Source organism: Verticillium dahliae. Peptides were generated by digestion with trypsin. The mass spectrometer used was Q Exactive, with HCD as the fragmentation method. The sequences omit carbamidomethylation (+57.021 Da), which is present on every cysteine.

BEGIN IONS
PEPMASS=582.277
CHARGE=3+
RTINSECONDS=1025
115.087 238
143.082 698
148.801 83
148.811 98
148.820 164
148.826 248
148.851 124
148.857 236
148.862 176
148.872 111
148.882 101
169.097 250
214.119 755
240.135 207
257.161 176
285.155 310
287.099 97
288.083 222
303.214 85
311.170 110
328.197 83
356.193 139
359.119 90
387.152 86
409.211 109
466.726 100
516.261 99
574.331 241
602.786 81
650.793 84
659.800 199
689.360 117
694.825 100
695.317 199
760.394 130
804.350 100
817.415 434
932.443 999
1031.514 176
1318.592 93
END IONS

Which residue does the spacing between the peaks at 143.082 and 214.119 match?
Gap of 71.037 observed, consistent with residue mass 71.037 for alanine (A).

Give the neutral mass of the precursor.
1743.809 Da, which is the difference m/z − 1.00728 multiplied by 3.

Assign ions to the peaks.
303.214	y2
574.331	y5
689.360	y6
760.394	y7
817.415	y8
409.211	y8^2
932.443	y9
466.726	y9^2
1031.514	y10
516.261	y10^2
1318.592	y13
659.800	y13^2
695.317	y14^2
143.082	b2
214.119	b3
285.155	b4
356.193	b5
650.793	y13-H2O^2
115.087	a2
257.161	a4
328.197	a5
288.083	internal N(deam)GD
359.119	internal AN(deam)GD
387.152	internal N(deam)GDV

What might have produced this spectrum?
AAAAAAN(deam)GDVN(deam)GADAAERK
Certainty: 0.85

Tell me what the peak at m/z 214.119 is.
m/z 214.119 is b3: the first 3 residues (AAA), charge 1+.

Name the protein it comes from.
Uncharacterized protein (BJF96_g5163, A0A2J8C3F8), residues 566 to 584 (other genes whose proteins hold it: 1).

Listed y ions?
y2, y5, y6, y7, y8, y9, y10, y13 and y14.

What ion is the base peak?
The ion y9 gives the peak at m/z 932.443; it corresponds to the last 9 residues (NGADAAERK), charge 1+.